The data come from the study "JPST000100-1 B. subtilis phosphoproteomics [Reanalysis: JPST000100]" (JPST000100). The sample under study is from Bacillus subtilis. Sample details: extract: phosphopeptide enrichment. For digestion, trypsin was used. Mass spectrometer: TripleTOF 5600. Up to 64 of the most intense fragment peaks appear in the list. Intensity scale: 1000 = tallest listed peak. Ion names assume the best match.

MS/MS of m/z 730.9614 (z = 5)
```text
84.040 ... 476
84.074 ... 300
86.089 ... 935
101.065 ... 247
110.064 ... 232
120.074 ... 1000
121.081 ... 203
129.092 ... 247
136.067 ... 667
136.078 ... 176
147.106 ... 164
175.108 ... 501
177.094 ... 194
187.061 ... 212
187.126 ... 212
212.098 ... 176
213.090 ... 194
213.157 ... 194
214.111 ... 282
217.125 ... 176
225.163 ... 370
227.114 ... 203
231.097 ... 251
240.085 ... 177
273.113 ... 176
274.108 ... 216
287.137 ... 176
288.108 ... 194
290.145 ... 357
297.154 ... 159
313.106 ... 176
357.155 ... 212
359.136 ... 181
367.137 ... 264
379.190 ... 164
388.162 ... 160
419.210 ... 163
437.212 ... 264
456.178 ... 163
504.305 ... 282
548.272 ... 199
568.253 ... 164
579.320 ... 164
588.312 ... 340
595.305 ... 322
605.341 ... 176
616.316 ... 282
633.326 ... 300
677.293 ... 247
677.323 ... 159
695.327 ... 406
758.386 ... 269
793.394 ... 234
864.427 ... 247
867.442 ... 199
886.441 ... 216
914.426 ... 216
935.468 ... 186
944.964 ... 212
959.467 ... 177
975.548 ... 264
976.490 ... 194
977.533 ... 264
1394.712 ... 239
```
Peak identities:
290.145,y2
437.212,y3
793.394,y6
864.427,y7
935.468,y8
504.305,b4
633.326,b5
944.964,b15++
419.210,y3-H2O
677.293,y5-NH3
616.316,b5-NH3
605.341,a5
136.078,imm Y
First choice: RLAYEINDFRDGFYQIVNVQSDAAAVQEFDR isolated at M+1 (speculative, 25%) / RLAYEINDFRDGFYQIVN[Deamidated]VQSDAAAVQEFDR (speculative, 15%) / RLAYEIN[Deamidated]DFRDGFYQIVNVQSDAAAVQEFDR (speculative, 10%) / RLAYEINDFRDGFYQIVNVQ[Deamidated]SDAAAVQEFDR (speculative, 5%)
Deamidation and a 13C precursor both add about 1 Da.